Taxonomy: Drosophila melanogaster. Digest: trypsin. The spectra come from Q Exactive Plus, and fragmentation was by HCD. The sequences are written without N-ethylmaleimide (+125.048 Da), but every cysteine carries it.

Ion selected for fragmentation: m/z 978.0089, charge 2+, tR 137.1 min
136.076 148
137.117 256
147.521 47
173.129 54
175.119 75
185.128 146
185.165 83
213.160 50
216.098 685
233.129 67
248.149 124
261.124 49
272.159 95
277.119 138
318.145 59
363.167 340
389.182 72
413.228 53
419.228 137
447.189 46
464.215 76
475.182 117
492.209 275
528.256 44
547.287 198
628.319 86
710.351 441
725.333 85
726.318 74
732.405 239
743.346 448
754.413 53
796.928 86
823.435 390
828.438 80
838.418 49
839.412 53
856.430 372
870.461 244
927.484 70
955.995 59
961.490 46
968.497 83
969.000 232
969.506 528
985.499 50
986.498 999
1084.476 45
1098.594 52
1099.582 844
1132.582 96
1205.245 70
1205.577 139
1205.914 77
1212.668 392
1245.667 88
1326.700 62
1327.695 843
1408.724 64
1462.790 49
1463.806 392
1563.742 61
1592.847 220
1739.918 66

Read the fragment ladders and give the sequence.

For the precursor at m/z 978.0089 in charge state 2+, the neutral mass is 1954.003 Da.

For the y series, read from the C-terminus and start from water plus a proton (19.018):
y1 185.128: +166.110 = R(+10.01)
y2 272.159: +87.031 = S
y3 419.228: +147.069 = F
y4 547.287: +128.059 = Q
y5 710.351: +163.064 = Y
y6 823.435: +113.084 = L/I
y7 986.498: +163.063 = Y
y8 1099.582: +113.084 = L/I
y9 1212.668: +113.086 = L/I
y10 1327.695: +115.027 = D
y11 1463.806: +136.111 = K(+8.01)
y12 1592.847: +129.041 = E
y13 1739.918: +147.071 = F
From the last y ion up to MH+: 215.09 = perhaps N + T, or Q + S (order unknown)

Here is the b series, read from the N-terminus and starting from a proton (1.007):
b2 216.098: +215.091 = perhaps N + T, or Q + S (order unknown)
b3 363.167: +147.069 = F
b4 492.209: +129.042 = E
b5 628.319: +136.110 = K(+8.01)
b6 743.346: +115.027 = D
b7 856.430: +113.084 = L/I
b8 969.506: +113.076 = L/I
b9 1132.582: +163.076 = Y
b10 1245.667: +113.085 = L/I
b11 1408.724: +163.057 = Y

Combined: <gap 215.091>FEK(+8)DLLYLYQFSR(+10). These steps give only the mass of each gap. Read L as L or I.

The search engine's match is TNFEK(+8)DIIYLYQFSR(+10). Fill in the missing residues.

215.091 = TN (calculated 215.091)
Its calculated mass is 1953.996 Da, and the precursor gives 1954.003.

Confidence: 99%
Annotated peaks:
185.128: y1
272.159: y2
419.228: y3
547.287: y4
710.351: y5
823.435: y6
986.498: y7
1099.582: y8
1212.668: y9
1327.695: y10
1463.806: y11
732.405: y11^2
1592.847: y12
796.928: y12^2
1739.918: y13
870.461: y13^2
927.484: y14^2
216.098: b2
363.167: b3
492.209: b4
628.319: b5
743.346: b6
856.430: b7
969.506: b8
1132.582: b9
1245.667: b10
1408.724: b11
475.182: b4-17
725.333: b6-18
726.318: b6-17
838.418: b7-18
464.215: a4
828.438: a7
969.000: precursor-18^2
277.119: internal-FE
413.228: internal-FEK(+8)
528.256: internal-FEK(+8)D
136.076: Imm-Y